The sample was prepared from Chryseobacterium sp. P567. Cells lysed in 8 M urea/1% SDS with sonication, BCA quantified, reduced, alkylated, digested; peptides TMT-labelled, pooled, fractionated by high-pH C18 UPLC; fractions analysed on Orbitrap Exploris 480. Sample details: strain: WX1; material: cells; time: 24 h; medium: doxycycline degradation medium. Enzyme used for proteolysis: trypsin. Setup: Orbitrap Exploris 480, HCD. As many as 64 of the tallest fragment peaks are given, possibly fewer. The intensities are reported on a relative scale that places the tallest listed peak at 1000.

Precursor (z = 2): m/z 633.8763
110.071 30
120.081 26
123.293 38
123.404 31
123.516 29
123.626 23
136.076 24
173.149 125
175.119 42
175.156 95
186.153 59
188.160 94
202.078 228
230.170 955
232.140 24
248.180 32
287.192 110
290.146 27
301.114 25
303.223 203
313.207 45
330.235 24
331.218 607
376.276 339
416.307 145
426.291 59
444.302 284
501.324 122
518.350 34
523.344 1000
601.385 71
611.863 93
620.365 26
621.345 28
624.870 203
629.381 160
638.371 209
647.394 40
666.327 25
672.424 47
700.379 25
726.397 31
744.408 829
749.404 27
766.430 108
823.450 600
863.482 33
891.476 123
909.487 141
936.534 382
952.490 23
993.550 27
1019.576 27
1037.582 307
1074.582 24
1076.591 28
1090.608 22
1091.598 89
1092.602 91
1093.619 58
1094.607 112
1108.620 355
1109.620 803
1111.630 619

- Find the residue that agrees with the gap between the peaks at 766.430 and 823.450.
  The residue mass of glycine (G) is 57.021, which matches the gap of 57.020.

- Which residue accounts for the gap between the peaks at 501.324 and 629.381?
  With a residue mass of 128.059, glutamine (Q) matches the gap of 128.057.

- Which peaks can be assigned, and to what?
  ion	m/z
y1+	376.276
y2+	523.344
y3+	638.371
y4+	766.430
y5+	823.450
y6+	936.534
b1+	331.218
b2+	444.302
b3+	501.324
b4+	629.381
b5+	744.408
b6+	891.476
y3-H2O+	620.365
y3-NH3+	621.345
y4-NH3+	749.404
b2-H2O+	426.291
b5-H2O+	726.397
a1+	303.223
a2+	416.307
a4+	601.385
a6+	863.482
p-H2O++	624.870
internal GQD	301.114
immonium F	120.081
cleaved tag	230.170

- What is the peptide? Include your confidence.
  1) (tmt)-TIGQDFK(tmt), secure

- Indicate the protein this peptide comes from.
  Glutamate dehydrogenase (EU348_18330, A0A411DRP5, Chryseobacterium indologenes), residues 228 to 234.